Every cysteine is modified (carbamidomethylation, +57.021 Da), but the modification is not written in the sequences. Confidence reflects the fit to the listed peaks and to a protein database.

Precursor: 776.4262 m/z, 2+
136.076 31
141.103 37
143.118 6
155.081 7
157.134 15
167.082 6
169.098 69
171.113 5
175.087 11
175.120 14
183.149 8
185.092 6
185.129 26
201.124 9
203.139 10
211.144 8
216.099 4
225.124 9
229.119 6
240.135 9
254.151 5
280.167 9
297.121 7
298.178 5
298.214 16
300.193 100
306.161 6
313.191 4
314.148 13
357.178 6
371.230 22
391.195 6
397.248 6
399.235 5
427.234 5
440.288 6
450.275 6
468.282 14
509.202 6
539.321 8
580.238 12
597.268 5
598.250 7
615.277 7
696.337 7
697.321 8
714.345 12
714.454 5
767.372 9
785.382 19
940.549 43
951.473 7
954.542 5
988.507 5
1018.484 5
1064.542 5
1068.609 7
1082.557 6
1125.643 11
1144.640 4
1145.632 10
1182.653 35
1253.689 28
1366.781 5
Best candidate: QGQETAVAPSLVAPAL
Assignment confidence: very high, 99%
Also possible: none found
Chemical formula: C68H114N18O23
Monoisotopic mass: 1550.8304 Da
Bond coverage: 8 of 15
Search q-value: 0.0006
Source protein: Microtubule-associated protein RP/EB family member 1 (Mapre1, Q61166)
Residues: 131-146
Taxon: Mus musculus
Cleavage: one end was not made by the enzyme
Residues the ladder does not order: Q1-Q3, E4-A6, P9-L11, A15-L16
Assignments: 300.193 y(3); 185.129 y(2)-18; 371.230 y(4); 785.382 b(8); 468.282 int(PSLVA); 314.148 b(3); 714.345 b(7); 203.139 y(2); 280.167 int(PSL-18); 240.135 int(APA); 767.372 b(8)-18; 697.321 b(7)-17; 696.337 b(7)-18; 598.250 b(6)-17; 297.121 b(3)-17; 615.277 b(6); 397.248 int(PSLV); 1082.557 b(11); 298.178 int(PSL); 1064.542 b(11)-18; 597.268 b(6)-18

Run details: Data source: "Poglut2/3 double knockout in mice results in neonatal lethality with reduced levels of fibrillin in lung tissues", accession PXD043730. This one is from Mus musculus. Peptides were generated by digestion with trypsin. Setup: Q Exactive, HCD.